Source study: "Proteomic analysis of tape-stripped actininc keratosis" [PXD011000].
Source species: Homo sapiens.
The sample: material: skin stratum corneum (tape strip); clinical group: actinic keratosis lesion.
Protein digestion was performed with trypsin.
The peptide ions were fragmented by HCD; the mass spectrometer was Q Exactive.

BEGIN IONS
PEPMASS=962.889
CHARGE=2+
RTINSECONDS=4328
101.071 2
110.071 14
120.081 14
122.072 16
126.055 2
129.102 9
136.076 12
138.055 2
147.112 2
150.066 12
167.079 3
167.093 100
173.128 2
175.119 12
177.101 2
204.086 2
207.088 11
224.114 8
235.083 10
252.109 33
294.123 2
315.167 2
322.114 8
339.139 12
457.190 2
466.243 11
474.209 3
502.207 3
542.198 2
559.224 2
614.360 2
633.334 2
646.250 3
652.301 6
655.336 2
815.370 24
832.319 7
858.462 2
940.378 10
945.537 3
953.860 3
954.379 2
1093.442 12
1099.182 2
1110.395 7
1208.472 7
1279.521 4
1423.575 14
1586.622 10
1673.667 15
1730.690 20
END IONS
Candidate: (+57.02)-HGSYGSADYDYGESGFR (confidence 0.45); else H(+57.02)GSYGSADYDYGESGFR (confidence 0.45)
Protein: Filaggrin (FLG, P20930) | Protein positions: 3976-3992
Marked peaks under the best match: 175.12 -> y1; 466.24 -> y4; 652.30 -> y6; 815.37 -> y7; 1093.44 -> y9; 1208.47 -> y10; 1279.52 -> y11; 1423.58 -> y13; 1586.62 -> y14; 1673.67 -> y15; 1730.69 -> y16; 252.11 -> b2; 339.14 -> b3; 502.21 -> b4; 559.22 -> b5; 646.25 -> b6; 832.32 -> b8; 1110.40 -> b10; 457.19 -> y8-17(2+); 167.09 -> a1; 224.11 -> a2; 474.21 -> a4; 954.38 -> parent-17(2+); 110.07 -> imm H; 120.08 -> imm F; 136.08 -> imm Y